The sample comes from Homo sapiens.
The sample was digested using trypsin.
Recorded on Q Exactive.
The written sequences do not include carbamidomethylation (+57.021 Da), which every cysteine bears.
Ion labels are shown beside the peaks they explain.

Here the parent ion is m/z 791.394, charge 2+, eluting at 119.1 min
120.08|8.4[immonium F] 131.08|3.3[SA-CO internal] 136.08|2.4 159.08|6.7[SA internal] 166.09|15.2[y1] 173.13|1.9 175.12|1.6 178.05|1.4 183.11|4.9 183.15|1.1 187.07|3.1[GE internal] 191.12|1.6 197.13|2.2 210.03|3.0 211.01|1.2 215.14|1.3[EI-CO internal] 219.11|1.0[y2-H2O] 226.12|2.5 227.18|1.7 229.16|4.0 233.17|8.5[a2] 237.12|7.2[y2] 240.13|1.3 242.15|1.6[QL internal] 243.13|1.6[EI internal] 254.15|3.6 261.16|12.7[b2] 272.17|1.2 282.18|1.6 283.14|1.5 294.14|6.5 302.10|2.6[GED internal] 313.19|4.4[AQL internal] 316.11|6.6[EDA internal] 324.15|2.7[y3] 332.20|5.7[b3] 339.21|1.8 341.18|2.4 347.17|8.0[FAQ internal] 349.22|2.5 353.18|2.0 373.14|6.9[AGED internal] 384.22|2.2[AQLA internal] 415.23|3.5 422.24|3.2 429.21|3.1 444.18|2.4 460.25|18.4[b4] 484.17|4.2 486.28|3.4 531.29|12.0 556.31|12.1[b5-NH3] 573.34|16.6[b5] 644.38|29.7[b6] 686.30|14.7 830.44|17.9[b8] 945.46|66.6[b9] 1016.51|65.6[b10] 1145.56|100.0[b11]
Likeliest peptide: LFAQLAGEDAEISAF
Assignment confidence: near certain, 99%
Modifications: none | Formula: C72H108N16O24 | Calculated monoisotopic mass: 1580.7722 Da | Share of listed intensity explained: 81% | Neutral mass: 1580.773 Da | Order not fixed by the main ion series: L1-F2, G7-E8